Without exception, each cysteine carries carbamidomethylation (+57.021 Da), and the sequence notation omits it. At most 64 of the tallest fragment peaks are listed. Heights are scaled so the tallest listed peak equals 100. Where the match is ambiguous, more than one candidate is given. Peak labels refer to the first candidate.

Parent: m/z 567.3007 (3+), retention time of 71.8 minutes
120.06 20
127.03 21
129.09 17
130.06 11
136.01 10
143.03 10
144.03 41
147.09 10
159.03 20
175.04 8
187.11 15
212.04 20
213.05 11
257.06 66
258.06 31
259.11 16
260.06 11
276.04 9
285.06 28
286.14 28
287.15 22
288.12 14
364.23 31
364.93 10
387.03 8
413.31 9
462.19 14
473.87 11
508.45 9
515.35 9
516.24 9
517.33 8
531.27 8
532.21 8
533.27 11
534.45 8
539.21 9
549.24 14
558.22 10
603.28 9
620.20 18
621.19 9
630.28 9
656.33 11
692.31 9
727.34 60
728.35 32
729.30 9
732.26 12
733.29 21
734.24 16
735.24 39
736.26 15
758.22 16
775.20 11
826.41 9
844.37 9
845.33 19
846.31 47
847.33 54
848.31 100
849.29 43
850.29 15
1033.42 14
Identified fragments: 159.03 -> imm(W) | 175.04 -> y1 | 364.23 -> y6++ | 462.19 -> b3 | 515.35 -> y4 | 620.20 -> y11++ | 630.28 -> y5 | 727.34 -> y6 | 728.35 -> y6 isotope | 775.20 -> b6 | 826.41 -> y7
Candidates:
#1 WDCVVDVVPDVIKR | high, 98%
Modifications: only the fixed ones
Calculated monoisotopic mass: 1698.8763 Da
Share of listed intensity explained: 18%
Backbone bonds with an ion: 7 of 13
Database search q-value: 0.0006
Protein match: Dynactin subunit 2 (A0A913YL04)
Residues: 319-332
Taxon: Exaiptasia diaphana
Residues the ladder does not order: W1-C3, V4-D6, V11-K13

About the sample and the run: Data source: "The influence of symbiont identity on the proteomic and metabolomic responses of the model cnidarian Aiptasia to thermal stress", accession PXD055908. The sample analysed here came from Exaiptasia diaphana. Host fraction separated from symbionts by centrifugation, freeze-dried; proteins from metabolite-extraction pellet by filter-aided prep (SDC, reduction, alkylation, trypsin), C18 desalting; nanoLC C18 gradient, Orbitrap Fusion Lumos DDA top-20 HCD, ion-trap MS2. Recorded for this sample: material: host tissue fraction (symbionts removed). For digestion, trypsin was used. Setup: Orbitrap Fusion Lumos, HCD. Fragment m/z values are accurate only to about 0.5.